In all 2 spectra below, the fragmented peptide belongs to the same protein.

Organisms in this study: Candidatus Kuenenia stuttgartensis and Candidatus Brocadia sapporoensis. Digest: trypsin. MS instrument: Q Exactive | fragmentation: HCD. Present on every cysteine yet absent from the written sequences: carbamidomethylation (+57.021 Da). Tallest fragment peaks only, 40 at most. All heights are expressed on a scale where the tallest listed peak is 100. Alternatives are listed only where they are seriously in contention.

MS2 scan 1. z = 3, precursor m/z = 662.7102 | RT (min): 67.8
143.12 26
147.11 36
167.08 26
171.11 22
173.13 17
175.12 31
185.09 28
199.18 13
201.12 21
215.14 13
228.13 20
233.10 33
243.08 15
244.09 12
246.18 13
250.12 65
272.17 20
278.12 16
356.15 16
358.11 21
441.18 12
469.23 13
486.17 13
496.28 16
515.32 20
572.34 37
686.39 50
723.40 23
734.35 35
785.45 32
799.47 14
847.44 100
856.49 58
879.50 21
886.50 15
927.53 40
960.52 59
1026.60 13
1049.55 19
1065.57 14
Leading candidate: KAQYDAGLIVAGINGPATVK
Assignment confidence: 0.99
Fragment ions: 143.12 internal-GL-CO; 147.11 y1; 171.11 internal-GL; 201.12 y4-NH3++; 228.13 internal-IN; 244.09 internal-DAG; 246.18 y2; 515.32 y5; 572.34 y6; 686.39 y7; 734.35 b7; 799.47 y8; 847.44 b8; 856.49 y9; 927.53 y10; 960.52 b9; 1026.60 y11

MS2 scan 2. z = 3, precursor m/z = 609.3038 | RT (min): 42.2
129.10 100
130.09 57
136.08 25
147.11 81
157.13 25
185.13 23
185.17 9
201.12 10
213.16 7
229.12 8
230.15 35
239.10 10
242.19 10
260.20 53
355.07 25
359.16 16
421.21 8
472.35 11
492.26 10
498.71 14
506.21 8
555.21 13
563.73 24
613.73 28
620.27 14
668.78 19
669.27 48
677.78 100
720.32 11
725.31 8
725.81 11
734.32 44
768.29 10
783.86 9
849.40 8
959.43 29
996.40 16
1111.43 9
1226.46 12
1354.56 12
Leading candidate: KDDHRDEDDIDLVIK
Assignment confidence: 0.99
Fragment ions: 129.10 y1-H2O; 130.09 y1-NH3; 147.11 y1; 185.17 internal-LV-CO; 201.12 internal-DI-CO; 213.16 internal-LV; 229.12 internal-DI; 242.19 y2-H2O; 260.20 y2; 359.16 b3; 472.35 y4; 506.21 b8++; 555.21 b9-NH3++; 563.73 b9++; 620.27 b10++; 668.78 b11-H2O++; 669.27 b11-NH3++; 677.78 b11++; 725.31 b12-H2O++; 725.81 b12-NH3++; 734.32 b12++; 783.86 b13++; 849.40 y14++; 1354.56 b11

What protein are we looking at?
Hypothetical (Triheme) protein (KsCSTR_28140, Q1Q0T9, Kuenenia stuttgartiensis).

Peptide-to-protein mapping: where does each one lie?
KAQYDAGLIVAGINGPATVK (143-162), KDDHRDEDDIDLVIK (194-208).

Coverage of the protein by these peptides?
Coverage = 35/236 residues = 15%.